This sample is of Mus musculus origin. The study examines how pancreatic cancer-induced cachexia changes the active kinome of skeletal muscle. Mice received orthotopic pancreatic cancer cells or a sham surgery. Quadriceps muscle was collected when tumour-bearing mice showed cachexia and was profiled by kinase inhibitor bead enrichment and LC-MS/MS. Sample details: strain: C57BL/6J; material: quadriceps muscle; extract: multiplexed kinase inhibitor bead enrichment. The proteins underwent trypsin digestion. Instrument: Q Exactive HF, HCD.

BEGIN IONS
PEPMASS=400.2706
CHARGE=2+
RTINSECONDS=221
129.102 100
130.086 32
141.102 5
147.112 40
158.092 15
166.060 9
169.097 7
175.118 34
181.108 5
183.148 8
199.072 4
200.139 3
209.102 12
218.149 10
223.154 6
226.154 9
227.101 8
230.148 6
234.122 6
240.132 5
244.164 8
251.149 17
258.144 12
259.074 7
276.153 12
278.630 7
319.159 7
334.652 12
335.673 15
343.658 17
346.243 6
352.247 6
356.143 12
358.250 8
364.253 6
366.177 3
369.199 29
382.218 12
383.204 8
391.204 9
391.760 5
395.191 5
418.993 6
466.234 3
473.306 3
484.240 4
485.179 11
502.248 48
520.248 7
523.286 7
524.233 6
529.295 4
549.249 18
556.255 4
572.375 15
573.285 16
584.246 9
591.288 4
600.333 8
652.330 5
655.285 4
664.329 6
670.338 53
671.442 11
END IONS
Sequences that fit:
- KVVTKPK (prob. 0.90)
Theoretical neutral mass: 798.5327 Da; Mass error: -7.6 ppm; Share of listed intensity explained: 28%; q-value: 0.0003; Source protein: Titin (Ttn, A2ASS6); Measured neutral mass: 798.527 Da
Identified fragments: {"129.102": "y(1)-H2O", "147.112": "y(1)", "130.086": "y(1)-NH3", "572.375": "y(5)", "671.442": "y(6)", "226.154": "y(2)-H2O", "244.164": "y(2)", "391.760": "prec-NH3++", "473.306": "y(4)"}
Likely co-fragmented peptide: HAM[Oxidation]EVAK, 2+, precursor 401.20. Ions: b(2) 209.102, y(2) 218.149, b(4) 485.179, b(5) 584.246, b(6) 655.285, y(6) 664.329